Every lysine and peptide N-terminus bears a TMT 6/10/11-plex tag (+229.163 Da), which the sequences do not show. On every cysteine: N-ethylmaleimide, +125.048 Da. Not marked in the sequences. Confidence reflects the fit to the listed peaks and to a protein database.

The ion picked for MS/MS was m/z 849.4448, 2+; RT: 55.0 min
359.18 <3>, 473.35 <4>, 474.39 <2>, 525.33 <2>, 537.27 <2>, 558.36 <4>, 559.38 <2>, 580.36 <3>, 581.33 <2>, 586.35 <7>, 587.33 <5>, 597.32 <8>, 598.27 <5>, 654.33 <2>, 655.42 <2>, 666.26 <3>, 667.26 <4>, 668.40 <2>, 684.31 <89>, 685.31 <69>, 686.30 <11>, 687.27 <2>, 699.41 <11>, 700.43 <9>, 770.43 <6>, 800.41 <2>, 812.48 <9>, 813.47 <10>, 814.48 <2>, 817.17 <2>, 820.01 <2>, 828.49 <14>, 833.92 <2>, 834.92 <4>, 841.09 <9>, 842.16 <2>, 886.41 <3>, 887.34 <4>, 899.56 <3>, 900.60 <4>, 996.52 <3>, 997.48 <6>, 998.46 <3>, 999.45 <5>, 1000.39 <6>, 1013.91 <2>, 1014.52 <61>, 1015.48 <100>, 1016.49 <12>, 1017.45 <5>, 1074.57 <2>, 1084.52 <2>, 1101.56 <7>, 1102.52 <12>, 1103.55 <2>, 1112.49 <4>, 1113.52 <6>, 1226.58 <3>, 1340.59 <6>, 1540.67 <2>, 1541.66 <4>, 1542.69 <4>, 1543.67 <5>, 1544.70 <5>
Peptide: ENLLLSDSPPCR
How sure: confident
Modifications: only the fixed ones; Matched intensity: 41%; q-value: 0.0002; Measured neutral mass: 1696.875 Da; Order not fixed by the main ion series: P9-R12
Peak identities: 359.18 -> b1, 473.35 -> b2, 474.39 -> b2 iso1, 558.36 -> a3, 586.35 -> b3, 597.32 -> y4, 666.26 -> y5-H2O, 667.26 -> y5-NH3, 668.40 -> y5-NH3 iso1, 684.31 -> y5, 699.41 -> b4, 812.48 -> b5, 886.41 -> y7, 899.56 -> b6, 996.52 -> b7-H2O, 997.48 -> b7-NH3, 998.46 -> b7-NH3 iso1, 999.45 -> y8, 1014.52 -> b7, 1084.52 -> b8-NH3, 1101.56 -> b8, 1112.49 -> y9

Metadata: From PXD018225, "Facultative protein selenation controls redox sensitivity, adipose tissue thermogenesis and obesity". Source species: Mus musculus. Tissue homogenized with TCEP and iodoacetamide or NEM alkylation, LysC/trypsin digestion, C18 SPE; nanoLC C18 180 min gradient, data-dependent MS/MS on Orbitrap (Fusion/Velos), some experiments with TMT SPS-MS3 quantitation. The proteins had been digested by trypsin. Acquisition: CID on LTQ Orbitrap Velos. Fragments were measured at unit resolution, so match them within 0.5 m/z.